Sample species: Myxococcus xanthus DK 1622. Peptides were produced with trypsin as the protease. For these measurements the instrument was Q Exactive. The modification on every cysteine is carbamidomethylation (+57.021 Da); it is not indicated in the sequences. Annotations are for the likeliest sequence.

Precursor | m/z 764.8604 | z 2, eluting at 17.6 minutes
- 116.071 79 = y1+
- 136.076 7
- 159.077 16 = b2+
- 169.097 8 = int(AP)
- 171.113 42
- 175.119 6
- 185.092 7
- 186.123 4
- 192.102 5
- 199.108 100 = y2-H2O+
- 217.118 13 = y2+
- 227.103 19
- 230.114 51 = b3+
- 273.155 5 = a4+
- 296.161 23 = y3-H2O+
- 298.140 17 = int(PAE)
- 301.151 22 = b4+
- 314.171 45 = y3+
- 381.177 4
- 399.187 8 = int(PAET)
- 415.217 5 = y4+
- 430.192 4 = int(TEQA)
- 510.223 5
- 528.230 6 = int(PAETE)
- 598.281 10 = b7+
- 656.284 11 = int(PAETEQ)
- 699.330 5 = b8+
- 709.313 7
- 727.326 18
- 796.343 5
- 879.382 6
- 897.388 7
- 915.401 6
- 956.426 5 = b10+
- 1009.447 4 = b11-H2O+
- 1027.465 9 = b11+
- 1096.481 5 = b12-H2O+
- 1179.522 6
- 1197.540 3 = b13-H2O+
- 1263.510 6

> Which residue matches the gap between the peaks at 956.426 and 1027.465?
gap=71.039; residue=alanine (A); residue mass=71.037

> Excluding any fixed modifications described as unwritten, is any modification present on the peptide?
Nope.

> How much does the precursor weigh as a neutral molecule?
With 1.00728 as the proton mass, (m/z − 1.00728) × 2 = 1527.706 Da.

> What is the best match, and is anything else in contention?
* TGAAPAETEQASTPTP	firm